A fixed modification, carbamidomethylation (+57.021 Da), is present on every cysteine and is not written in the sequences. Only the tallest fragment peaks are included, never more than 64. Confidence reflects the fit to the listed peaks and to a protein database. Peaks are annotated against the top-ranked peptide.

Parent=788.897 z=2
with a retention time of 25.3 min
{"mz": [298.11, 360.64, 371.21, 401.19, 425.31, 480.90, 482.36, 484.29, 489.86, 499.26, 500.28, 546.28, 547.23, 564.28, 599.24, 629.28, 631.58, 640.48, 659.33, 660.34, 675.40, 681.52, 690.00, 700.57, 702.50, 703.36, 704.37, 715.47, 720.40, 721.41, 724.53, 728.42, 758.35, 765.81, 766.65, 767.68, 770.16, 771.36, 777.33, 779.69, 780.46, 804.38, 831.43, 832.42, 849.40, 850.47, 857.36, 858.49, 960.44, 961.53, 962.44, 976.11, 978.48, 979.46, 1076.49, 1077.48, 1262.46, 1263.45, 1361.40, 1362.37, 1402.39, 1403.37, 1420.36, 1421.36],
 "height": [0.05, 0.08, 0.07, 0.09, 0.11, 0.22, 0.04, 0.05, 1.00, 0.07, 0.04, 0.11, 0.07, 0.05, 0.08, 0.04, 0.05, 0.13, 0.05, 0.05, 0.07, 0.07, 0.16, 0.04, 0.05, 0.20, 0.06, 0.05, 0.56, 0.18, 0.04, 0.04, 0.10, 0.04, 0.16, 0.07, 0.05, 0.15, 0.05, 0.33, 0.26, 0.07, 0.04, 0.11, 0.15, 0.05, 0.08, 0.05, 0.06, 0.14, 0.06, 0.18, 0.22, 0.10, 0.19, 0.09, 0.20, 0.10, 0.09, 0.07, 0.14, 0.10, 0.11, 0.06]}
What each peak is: 720.40 (y6) | 360.64 (y6^2+) | 849.40 (y7) | 425.31 (y7^2+) | 978.48 (y8) | 489.86 (y8^2+) | 640.48 (y10^2+) | 690.00 (y11^2+) | 298.11 (b3) | 484.29 (b4) | 599.24 (b5) | 728.42 (b6) | 857.36 (b7) | 371.21 (y3-NH3) | 499.26 (y4-NH3) | 703.36 (y6-NH3) | 831.43 (y7-H2O) | 832.42 (y7-NH3) | 960.44 (y8-H2O) | 961.53 (y8-NH3) | 480.90 (y8-H2O^2+) | 1076.49 (y9-NH3) | 1262.46 (y10-NH3) | 779.69 (parent-H2O^2+) | 704.37 (y6-NH3 isotope) | 721.41 (y6 isotope) | 850.47 (y7 isotope) | 858.49 (b7 isotope) | 962.44 (y8-NH3 isotope) | 979.46 (y8 isotope) | 1077.48 (y9-NH3 isotope) | 1263.45 (y10-NH3 isotope)
Matches: {"VVVWDEEGFQGRR": 0.99}
Calculated monoisotopic mass: 1575.7794 Da | Cleavages seen: 6 of 12 | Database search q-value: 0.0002 | Protein: Beta-crystallin A4 (Cryba4, P56374) | Location: 14-26 | Taxon: Rattus norvegicus | Order not fixed by the main ion series: G8-R13

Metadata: Derived from Rattus norvegicus. Sample conditions: strain: Brown Norway; material: retina. The peptides result from digestion with trypsin. Data acquired on LTQ Orbitrap Velos. The fragment scans are low resolution (about ±0.5 m/z).